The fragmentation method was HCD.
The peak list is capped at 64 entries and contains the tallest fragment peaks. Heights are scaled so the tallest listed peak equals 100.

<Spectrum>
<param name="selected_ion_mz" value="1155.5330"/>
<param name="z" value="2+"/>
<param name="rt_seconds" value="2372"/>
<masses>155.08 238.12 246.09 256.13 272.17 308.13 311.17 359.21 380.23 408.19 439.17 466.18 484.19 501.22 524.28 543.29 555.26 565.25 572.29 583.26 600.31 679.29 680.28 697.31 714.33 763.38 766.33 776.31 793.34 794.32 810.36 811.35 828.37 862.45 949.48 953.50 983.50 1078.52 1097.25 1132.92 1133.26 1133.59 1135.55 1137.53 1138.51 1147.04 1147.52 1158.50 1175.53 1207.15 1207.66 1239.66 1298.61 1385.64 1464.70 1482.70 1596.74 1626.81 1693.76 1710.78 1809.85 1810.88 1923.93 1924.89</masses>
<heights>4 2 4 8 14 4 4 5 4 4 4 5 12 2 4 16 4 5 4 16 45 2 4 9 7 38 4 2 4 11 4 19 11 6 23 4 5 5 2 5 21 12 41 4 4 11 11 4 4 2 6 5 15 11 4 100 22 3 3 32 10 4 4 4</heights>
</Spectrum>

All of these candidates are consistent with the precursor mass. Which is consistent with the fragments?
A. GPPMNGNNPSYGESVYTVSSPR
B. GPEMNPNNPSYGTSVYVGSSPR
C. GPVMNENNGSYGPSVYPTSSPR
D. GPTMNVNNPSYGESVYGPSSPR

GPTMNVNNPSYGESVYGPSSPR, candidate D.

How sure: 99%
Peak labels: {"272.17": "y2", "359.21": "y3", "543.29": "y5", "600.31": "y6", "763.38": "y7", "862.45": "y8", "949.48": "y9", "1078.52": "y10", "1135.55": "y11", "1298.61": "y12", "1385.64": "y13", "1482.70": "y14", "1596.74": "y15", "1710.78": "y16", "1809.85": "y17", "155.08": "b2", "256.13": "b3", "501.22": "b5", "714.33": "b7", "828.37": "b8", "1175.53": "b11", "1464.70": "y14-H2O", "1693.76": "y16-NH3", "238.12": "b3-H2O", "484.19": "b5-NH3", "583.26": "b6-NH3", "697.31": "b7-NH3", "810.36": "b8-H2O", "811.35": "b8-NH3", "1158.50": "b11-NH3", "246.09": "int. MN", "308.13": "int. SYG"}